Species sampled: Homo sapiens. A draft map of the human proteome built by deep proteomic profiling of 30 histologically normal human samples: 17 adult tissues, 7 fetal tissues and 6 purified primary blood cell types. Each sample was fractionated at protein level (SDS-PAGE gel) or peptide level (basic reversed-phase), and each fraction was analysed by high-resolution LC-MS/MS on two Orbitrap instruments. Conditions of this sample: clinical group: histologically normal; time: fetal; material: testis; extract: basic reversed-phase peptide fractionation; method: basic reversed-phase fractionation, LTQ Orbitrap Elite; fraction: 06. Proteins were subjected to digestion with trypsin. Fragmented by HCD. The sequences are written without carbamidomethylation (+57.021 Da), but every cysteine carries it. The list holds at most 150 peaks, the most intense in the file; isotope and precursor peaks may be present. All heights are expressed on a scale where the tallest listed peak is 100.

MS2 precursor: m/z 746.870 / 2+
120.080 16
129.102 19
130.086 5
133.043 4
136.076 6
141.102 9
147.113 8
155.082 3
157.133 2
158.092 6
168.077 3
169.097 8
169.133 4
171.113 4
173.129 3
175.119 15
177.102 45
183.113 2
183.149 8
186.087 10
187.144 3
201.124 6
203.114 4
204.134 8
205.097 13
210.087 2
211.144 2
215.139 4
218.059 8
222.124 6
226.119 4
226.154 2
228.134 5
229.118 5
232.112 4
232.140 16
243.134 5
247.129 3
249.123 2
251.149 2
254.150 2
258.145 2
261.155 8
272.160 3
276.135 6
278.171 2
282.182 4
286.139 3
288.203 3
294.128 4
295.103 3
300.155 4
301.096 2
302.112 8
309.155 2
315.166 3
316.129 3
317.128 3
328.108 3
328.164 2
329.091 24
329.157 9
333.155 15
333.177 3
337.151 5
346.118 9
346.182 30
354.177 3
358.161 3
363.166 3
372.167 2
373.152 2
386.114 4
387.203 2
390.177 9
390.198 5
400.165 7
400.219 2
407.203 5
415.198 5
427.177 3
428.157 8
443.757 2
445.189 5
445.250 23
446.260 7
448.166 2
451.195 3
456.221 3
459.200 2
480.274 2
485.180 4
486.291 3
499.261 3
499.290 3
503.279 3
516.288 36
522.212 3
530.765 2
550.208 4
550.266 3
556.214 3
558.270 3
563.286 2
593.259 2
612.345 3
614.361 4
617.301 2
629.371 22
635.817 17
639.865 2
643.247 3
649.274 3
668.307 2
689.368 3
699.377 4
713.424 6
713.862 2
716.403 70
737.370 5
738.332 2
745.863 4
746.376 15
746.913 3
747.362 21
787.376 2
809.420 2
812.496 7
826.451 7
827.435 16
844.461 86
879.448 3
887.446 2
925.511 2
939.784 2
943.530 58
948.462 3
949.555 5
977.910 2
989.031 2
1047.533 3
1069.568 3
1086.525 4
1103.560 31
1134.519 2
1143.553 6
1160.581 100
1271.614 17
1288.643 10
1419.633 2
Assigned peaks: y1 = 175.12 | y2 = 232.14 | y3 = 346.18 | y4 = 445.25 | y5 = 516.29 | y6 = 629.37 | y7 = 716.40 | y8 = 844.46 | y9 = 943.53 | y10 = 1103.56 | y11 = 1160.58 | y12 = 1288.64 | b2 = 205.10 | b3 = 333.16 | b4 = 390.18 | b5 = 550.21 | b6 = 649.27 | y1-NH3 = 158.09 | y3-NH3 = 329.16 | y5-NH3 = 499.26 | y6-NH3 = 612.35 | y7-NH3 = 699.38 | y8-H2O = 826.45 | y8-NH3 = 827.44 | y9-H2O = 925.51 | y10-NH3 = 1086.53 | y11-NH3 = 1143.55 | y12-NH3 = 1271.61 | y12-H2O²⁺ = 635.82 | b3-NH3 = 316.13 | b4-H2O = 372.17 | b4-NH3 = 373.15 | a2 = 177.10 | a5 = 522.21 | internal-AV = 171.11 | internal-SL-CO = 173.13 | internal-SL-H2O = 183.11 | internal-QG = 186.09 | internal-SL = 201.12 | internal-GC = 218.06 | internal-VQ = 228.13 | internal-SLA-H2O = 254.15 | internal-SLA = 272.16 | internal-FQ = 276.14 | internal-VQS = 315.17 | internal-GCV = 317.13 | internal-QGC = 346.12 | internal-QSLA = 400.22 | internal-QGCV = 445.19 | Imm-F = 120.08 | Imm-C(cam) = 133.04
Best match: GFQGCVQSLAVNGR
Reliability: 99%
Elemental formula: C62H101N21O20S | Calculated monoisotopic mass: 1491.7252 Da | Explained intensity: 65% | Protein's organism: Homo sapiens